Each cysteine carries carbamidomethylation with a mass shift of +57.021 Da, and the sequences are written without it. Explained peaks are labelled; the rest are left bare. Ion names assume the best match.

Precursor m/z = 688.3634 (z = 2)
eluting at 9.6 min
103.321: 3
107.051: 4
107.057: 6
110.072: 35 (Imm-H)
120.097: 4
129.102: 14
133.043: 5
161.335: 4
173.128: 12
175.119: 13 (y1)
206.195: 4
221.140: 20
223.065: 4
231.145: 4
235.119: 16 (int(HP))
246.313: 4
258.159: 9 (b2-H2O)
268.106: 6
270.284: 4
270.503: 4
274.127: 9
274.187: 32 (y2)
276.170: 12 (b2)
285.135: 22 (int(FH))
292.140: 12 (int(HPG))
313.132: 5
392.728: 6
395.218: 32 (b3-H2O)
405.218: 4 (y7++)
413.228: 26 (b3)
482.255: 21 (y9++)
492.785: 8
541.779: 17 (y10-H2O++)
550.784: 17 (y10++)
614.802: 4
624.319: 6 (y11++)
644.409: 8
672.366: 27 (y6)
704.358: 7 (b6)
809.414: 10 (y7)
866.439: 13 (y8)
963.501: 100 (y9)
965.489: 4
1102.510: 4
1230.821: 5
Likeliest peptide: KFHPGHPTAEVR (0.99)
PTMs: none
Theoretical neutral mass: 1374.7157 Da
Precursor error: -2.5 ppm
Explained intensity: 73%
Bond coverage: 8 of 11
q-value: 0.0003
Taxon: Salmo salar
Observed mass: 1374.712 Da
Order not shown by the fragments: P7-E10

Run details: Sample from Salmo salar. Enzyme used for proteolysis: trypsin. Fragmentation: HCD; instrument: Q Exactive.